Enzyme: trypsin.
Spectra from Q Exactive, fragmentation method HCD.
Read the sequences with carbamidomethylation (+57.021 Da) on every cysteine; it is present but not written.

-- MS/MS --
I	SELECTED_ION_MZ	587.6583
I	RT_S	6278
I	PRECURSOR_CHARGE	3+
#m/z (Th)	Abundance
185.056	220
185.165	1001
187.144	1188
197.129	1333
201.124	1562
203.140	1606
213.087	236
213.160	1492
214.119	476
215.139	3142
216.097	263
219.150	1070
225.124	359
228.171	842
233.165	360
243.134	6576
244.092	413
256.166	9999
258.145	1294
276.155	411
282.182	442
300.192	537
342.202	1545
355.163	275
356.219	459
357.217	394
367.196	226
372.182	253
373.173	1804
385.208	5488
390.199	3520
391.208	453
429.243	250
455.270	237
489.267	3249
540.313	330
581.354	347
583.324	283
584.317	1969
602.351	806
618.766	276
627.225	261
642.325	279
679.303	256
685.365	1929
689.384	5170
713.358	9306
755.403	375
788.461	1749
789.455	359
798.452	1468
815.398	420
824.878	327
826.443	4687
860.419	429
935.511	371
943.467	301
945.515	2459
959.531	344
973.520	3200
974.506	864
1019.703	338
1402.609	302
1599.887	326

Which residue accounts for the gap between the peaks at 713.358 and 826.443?
The gap amounts to 113.085; the matching residue is leucine or isoleucine (L/I) at residue mass 113.084.

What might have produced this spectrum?
* ANRLEELFVSLVNEK | confident

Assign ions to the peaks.
185.165,int(LV-CO)
201.124,int(SL)
213.160,int(LV)
214.119,int(VN)
215.139,int(LE-CO)
216.097,int(NE-CO)
225.124,int(LE-H2O)
243.134,int(LE)
244.092,int(NE)
258.145,y2-H2O
276.155,y2
282.182,int(VSL-H2O)
300.192,int(VSL)
373.173,y3-NH3
390.199,y3
455.270,b4
489.267,y4
584.317,b5
602.351,y5
685.365,a6
689.384,y6
713.358,b6
798.452,a7
826.443,b7
945.515,a8
973.520,b8

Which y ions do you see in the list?
y2, y3, y4, y5 and y6.

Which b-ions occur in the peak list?
b4, b5, b6, b7 and b8.